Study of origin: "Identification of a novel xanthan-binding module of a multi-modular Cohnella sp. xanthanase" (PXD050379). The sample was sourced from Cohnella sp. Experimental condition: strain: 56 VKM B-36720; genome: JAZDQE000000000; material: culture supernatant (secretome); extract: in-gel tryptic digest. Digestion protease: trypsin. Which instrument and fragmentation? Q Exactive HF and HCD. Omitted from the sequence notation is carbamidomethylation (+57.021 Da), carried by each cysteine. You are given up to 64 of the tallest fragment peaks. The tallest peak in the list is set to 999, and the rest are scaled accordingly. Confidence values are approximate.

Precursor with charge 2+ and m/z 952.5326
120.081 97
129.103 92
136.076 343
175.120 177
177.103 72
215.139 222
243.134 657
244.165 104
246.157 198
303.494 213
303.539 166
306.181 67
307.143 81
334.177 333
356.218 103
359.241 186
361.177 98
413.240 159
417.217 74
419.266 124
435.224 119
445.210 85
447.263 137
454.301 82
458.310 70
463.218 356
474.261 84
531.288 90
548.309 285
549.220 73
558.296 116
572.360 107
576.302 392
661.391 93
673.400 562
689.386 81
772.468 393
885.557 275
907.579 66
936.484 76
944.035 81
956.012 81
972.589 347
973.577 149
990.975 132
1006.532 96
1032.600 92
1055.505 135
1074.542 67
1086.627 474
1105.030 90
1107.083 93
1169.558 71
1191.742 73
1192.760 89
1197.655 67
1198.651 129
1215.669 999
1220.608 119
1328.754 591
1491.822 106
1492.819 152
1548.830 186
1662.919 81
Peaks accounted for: none
Assignment: none found
Measured neutral mass: 1903.051 Da